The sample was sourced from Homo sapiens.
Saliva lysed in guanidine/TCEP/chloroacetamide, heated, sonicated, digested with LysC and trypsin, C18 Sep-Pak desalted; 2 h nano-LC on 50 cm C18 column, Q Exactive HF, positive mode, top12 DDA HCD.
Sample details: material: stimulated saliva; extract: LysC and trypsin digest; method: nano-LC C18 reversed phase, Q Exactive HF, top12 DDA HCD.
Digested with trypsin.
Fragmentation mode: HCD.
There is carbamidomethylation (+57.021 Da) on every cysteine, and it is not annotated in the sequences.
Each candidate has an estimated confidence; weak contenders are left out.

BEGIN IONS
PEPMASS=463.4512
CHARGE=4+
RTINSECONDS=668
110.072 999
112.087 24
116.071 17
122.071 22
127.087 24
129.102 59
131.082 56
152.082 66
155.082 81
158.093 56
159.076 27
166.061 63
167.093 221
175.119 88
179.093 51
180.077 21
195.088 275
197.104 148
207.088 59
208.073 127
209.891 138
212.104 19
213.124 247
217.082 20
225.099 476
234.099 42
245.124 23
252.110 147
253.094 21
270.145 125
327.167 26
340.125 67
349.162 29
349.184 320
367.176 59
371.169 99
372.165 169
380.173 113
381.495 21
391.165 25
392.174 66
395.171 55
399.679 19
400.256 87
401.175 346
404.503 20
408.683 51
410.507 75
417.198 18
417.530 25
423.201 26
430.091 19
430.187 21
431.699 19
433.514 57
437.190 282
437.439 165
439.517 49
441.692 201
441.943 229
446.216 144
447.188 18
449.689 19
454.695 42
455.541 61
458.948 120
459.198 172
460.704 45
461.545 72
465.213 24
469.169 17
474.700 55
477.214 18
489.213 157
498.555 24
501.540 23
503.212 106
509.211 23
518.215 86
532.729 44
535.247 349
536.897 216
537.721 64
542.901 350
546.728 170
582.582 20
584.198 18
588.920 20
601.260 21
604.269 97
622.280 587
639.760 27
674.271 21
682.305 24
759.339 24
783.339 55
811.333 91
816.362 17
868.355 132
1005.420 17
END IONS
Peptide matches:
  SHDEDRASHGHSADSSR (99%)
Elemental formula: C70H107N29O31; Mass error: +3.7 ppm; Residues whose order the peaks leave open: A13-D14
Peak assignments: 110.072 [H immonium] | 112.087 [R-NH3 immonium] | 131.082 [internal AS-CO] | 158.093 [y1-NH3] | 159.076 [internal AS] | 167.093 [internal HG-CO] | 175.119 [y1] | 195.088 [internal HG] | 197.104 [a2] | 207.088 [b2-H2O] | 225.099 [b2] | 245.124 [y2-NH3] | 253.094 [internal HD] | 340.125 [b3] | 349.184 [y3] | 371.169 [y11 3+] | 380.173 [y7 2+] | 399.679 [y8-H2O 2+] | 408.683 [y8 2+] | 410.507 [b11 3+] | 423.201 [y12 3+] | 439.517 [b12 3+] | 441.692 [y16 4+] | 441.943 [y16 4+ iso1] | 447.188 [y4-NH3] | 449.689 [b8 2+] | 458.948 [precursor-H2O 4+] | 459.198 [precursor-NH3 4+] | 461.545 [y13 3+] | 469.169 [b4] | 477.214 [y9 2+] | 501.540 [b14 3+] | 509.211 [b9-H2O 2+] | 518.215 [b9 2+] | 535.247 [y5] | 537.721 [b10-H2O 2+] | 542.901 [y15 3+] | 546.728 [b10 2+] | 584.198 [b5] | 604.269 [y6-H2O] | 622.280 [y6] | 759.339 [y7] | 783.339 [a7] | 811.333 [b7] | 816.362 [y8]